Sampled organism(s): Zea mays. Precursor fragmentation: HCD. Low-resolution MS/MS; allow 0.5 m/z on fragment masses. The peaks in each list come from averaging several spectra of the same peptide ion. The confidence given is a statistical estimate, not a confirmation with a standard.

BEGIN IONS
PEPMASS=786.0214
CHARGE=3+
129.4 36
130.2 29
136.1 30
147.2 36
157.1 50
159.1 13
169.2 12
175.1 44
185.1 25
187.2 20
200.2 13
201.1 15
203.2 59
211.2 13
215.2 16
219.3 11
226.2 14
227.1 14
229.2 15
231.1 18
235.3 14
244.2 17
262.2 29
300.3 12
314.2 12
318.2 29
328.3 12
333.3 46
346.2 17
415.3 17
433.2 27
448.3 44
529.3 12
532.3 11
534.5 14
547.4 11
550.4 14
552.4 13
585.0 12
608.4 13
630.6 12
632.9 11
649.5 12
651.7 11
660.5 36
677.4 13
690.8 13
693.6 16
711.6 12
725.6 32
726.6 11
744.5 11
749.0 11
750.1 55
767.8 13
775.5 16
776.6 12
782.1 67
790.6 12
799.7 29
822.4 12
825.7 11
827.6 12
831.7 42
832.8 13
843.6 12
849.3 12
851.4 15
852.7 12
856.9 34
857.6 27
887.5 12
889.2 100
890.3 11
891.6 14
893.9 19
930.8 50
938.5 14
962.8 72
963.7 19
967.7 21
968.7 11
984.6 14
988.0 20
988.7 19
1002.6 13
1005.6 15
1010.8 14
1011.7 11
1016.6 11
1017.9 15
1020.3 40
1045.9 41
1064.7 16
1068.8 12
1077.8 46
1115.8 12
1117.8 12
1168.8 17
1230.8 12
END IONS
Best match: SDDDFDVLM(+15.99)ERLEDLVDADK
Chance of being right: 99%
Modified residues: oxidation on M9 | Theoretical neutral mass: 2355.0424 Da | Backbone bonds with an ion: 14 of 19 | Residues whose order the peaks leave open: S1-D2, M9-E13
Peaks accounted for: y1 = 147.2; a2 = 175.1; b2-H2O = 185.1; b2 = 203.2; y2-H2O = 244.2; y2 = 262.2; b3 = 318.2; y3 = 333.3; b4 = 433.2; y4 = 448.3; y5-H2O = 529.3; y5 = 547.4; y6 = 660.5; y12²⁺ = 725.6; y7 = 775.5; y13²⁺ = 782.1; y14²⁺ = 831.7; y15²⁺ = 889.2; y16²⁺ = 962.8; y17²⁺ = 1020.3; y18²⁺ = 1077.8